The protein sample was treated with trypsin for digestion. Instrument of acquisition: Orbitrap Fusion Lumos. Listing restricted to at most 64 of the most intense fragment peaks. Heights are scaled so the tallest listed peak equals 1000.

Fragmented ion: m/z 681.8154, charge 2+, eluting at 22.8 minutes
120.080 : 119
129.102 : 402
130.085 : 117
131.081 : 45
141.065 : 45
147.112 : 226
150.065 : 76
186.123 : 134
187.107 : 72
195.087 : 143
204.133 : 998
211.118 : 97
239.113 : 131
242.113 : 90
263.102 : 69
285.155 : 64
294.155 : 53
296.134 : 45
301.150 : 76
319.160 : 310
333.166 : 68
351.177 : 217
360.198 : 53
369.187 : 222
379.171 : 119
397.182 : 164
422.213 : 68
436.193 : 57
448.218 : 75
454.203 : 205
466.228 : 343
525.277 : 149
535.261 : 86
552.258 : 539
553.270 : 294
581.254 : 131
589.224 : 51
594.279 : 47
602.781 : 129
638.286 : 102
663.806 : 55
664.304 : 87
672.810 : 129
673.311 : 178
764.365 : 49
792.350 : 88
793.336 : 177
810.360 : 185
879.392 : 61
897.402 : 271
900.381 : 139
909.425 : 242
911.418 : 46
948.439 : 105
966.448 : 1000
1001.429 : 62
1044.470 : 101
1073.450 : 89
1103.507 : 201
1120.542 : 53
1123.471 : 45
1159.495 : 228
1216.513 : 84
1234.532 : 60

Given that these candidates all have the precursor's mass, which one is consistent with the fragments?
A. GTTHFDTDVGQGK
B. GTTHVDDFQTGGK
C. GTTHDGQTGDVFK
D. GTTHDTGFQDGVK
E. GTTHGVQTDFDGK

E
Tally of matched b and y ions: 9 for A, 10 for B, 7 for C, 7 for D and 18 for E.

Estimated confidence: firm
Interpreted peaks: 147.112 y1 +K; 204.133 y2 +G; 319.160 y3 +D; 466.228 y4 +F; 581.254 y5 +D; 810.360 y7 +QT; 909.425 y8 +V; 966.448 y9 +G; 1103.507 y10 +H; 552.258 y10++; 602.781 y11++ +T; 397.182 b4; 454.203 b5 +G; 553.270 b6 +V; 897.402 b9 +QTD; 1044.470 b10 +F; 1159.495 b11 +D; 1216.513 b12 +G; 129.102 y1-H2O; 130.085 y1-NH3; 186.123 y2-H2O; 187.107 y2-NH3; 301.150 y3-H2O; 448.218 y4-H2O; 792.350 y7-H2O; 793.336 y7-NH3; 948.439 y9-H2O; 141.065 b2-H2O; 242.113 b3-H2O; 379.171 b4-H2O; 436.193 b5-H2O; 535.261 b6-H2O; 664.304 b7-NH3; 764.365 b8-H2O; 879.392 b9-H2O; 131.081 a2; 369.187 a4; 525.277 a6; 672.810 prec-H2O++; 195.087 HG internal; 211.118 TH-CO internal; 239.113 TH internal; 263.102 DF internal; 285.155 GVQ internal; 294.155 HGV internal; 296.134 THG internal; 422.213 HGVQ internal; 120.080 Imm-F; 673.311 prec-H2O++ iso1